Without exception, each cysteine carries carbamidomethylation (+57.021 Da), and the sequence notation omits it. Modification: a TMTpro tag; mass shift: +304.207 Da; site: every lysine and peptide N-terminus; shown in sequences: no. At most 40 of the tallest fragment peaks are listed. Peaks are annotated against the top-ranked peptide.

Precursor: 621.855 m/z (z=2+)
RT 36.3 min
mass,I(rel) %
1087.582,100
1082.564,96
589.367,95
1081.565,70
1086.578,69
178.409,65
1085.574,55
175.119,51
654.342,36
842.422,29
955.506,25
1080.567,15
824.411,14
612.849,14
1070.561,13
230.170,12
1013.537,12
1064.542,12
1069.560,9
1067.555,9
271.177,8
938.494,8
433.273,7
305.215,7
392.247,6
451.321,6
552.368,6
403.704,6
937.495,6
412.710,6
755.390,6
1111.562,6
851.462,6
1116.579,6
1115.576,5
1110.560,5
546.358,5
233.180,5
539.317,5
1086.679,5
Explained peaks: 175.119: y1+ | 589.367: y5+ | 851.462: y7+ | 392.247: b1+ | 539.317: b2+ | 654.342: b3+ | 755.390: b4+ | 842.422: b5+ | 955.506: b6+ | 271.177: y2-NH3+ | 824.411: b5-H2O+ | 937.495: b6-H2O+ | 612.849: precursor-H2O++ | 305.215: whole tag
Candidates:
- SFDTSLIR (very high)
Mods: only the fixed ones
Formula: C49[13C]7H92N12[15N]2O17
Monoisotopic mass: 1241.6940 Da
Intensity explained: 33%
Backbone bonds with an ion: 7 of 7
Source protein: Renin receptor (ATP6AP2, O75787)
Position in protein: 268-275

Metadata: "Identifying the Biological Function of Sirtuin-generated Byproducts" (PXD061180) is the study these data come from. The sample was prepared from Homo sapiens. Recorded for this sample: strain: HCT116; material: cell lysate; extract: soluble fraction after 48-58 °C heat gradient; multiplexed treatments: water control, O-acetyl-ADP-ribose, ADP-ribose, nicotinamide, NAD, AMP (1 mM each). Protease: trypsin. Mass spectrometer Orbitrap Fusion Lumos, fragmentation HCD.